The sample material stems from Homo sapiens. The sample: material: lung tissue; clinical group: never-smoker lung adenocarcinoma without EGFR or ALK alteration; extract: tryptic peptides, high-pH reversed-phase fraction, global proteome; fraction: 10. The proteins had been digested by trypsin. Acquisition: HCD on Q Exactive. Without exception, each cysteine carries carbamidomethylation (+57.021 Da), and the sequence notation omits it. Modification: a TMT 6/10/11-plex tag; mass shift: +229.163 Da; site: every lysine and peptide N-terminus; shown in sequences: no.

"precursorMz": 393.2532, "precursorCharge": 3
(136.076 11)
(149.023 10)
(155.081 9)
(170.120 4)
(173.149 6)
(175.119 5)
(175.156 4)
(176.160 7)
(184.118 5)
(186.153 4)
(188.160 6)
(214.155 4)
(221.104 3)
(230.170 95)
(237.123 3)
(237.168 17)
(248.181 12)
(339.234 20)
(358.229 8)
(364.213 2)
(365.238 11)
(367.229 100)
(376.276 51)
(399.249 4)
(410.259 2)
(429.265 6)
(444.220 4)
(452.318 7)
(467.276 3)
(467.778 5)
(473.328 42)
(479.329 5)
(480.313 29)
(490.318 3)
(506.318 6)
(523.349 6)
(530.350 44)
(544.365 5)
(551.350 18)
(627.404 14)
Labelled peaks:
- int. PG, 155.081
- b(1)++, 184.118
- intact tag, 230.170
- y(2)++, 237.168
- a(1), 339.234
- b(1), 367.229
- y(1), 376.276
- a(2), 452.318
- y(2), 473.328
- b(2), 480.313
- y(3), 530.350
- b(3), 551.350
- y(4), 627.404
Ranked matches: {"HIAPGPK": "99%"}
Modified residues: only the fixed ones | Molecular formula: C49[13C]8H94N12[15N]2O12 | Protein match: Synemin (SYNM, O15061) | Location: 1450-1456 | Taxon: Homo sapiens | Observed mass: 1176.738 Da | Stretches of unproven order: none